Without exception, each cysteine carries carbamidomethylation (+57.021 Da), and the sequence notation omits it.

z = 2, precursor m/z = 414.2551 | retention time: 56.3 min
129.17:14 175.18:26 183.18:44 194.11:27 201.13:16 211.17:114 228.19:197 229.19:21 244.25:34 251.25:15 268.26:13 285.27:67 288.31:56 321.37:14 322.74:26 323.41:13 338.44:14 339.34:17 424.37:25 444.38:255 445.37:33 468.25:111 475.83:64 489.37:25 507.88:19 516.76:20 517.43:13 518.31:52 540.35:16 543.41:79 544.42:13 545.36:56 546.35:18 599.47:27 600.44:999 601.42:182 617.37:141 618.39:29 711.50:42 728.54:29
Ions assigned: 175.18 = y1, 288.31 = y2, 444.38 = y4, 543.41 = y5, 600.44 = y6, 728.54 = y7, 228.19 = b2, 285.27 = b3, 540.35 = b6, 711.50 = y7-17, 211.17 = b2-17, 424.37 = b5-17, 445.37 = y4 iso1, 544.42 = y5 iso1, 601.42 = y6 iso1
Hits:
- VQGVGVLR	90%
PTMs: none | Molecular formula: C36H66N12O10 | Precursor error: -8.3 ppm | Bonds covered: 6 of 7 | Neutral mass: 826.496 Da

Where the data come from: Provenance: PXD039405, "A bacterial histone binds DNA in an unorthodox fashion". Experimental condition: organism: Bdellovibrio bacteriovorus; material: cells; extract: sucrose gradient top fraction (soluble cytosolic proteins); method: LTQ Orbitrap Velos, CID, 120 min stepped gradient. The proteins were cleaved with trypsin. Ions fragmented via CID. Low-resolution MS/MS; allow 0.5 m/z on fragment masses.